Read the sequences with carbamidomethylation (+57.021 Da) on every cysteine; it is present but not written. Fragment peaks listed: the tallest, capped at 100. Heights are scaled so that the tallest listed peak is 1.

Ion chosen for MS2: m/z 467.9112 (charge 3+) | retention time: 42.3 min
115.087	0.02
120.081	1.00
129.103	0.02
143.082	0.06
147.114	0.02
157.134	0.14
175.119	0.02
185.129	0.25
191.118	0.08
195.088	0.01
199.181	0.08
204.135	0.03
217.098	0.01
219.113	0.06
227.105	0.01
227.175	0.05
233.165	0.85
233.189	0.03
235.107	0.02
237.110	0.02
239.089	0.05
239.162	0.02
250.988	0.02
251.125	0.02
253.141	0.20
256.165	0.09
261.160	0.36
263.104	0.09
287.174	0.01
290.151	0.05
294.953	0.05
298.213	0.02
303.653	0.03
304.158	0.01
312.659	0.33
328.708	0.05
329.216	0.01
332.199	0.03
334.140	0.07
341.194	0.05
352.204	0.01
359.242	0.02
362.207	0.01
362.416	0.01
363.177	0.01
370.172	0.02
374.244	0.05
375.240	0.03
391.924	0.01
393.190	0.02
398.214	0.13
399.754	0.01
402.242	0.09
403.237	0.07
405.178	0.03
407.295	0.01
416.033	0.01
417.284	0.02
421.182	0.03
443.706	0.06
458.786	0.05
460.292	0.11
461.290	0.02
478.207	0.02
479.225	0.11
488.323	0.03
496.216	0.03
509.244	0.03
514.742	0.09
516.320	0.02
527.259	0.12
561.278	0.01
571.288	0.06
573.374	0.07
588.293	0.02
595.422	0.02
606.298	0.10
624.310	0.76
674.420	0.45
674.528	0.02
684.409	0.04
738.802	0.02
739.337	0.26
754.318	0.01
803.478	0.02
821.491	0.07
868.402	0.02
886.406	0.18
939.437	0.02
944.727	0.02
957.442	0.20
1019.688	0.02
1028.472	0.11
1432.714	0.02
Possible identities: {"FLLAAFDPEGHGK": "99%"}
Formula: C66H96N16O18
Monoisotopic mass: 1400.7089 Da
Bonds covered: 11 of 12
Protein: Dystrobrevin alpha (DTNA, Q9Y4J8)
Residues: 114-126
Taxon: Homo sapiens
Precursor neutral mass: 1400.712 Da
Order not shown by the fragments: F1-L2
Peaks accounted for:
120.081  imm(F)
233.165  a2+
624.310  y6+
261.160  b2+
312.659  y6++
739.337  y7+
185.129  internal LA
957.442  y9+
886.406  y8+
157.134  internal LA-CO
398.214  y4+
527.259  y5+
1028.472  y10+
479.225  y9++
606.298  y6-H2O+
256.165  internal LAA
263.104  internal FD
514.742  y10++
199.181  internal LL-CO
191.118  internal AF-CO
334.140  internal AFD
403.237  internal LAAF
143.082  internal AA
219.113  internal AF
571.288  y11++
443.706  y8++
227.175  internal LL
290.151  internal AAF
374.244  b3+
341.194  y3+
204.135  y2+
421.182  internal PEGH
405.178  internal AAFD
303.653  y6-H2O++
488.323  a5+
509.244  y5-H2O+
115.087  internal AA-CO
516.320  b5+
298.213  internal LLA
939.437  y9-H2O+
868.402  y8-H2O+
129.103  y1-H2O+
235.107  internal FD-CO
478.207  internal PEGHG
370.172  y7++
147.114  y1+
195.088  internal GH
227.105  internal PE

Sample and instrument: The material is from Homo sapiens. Fragmentation by HCD.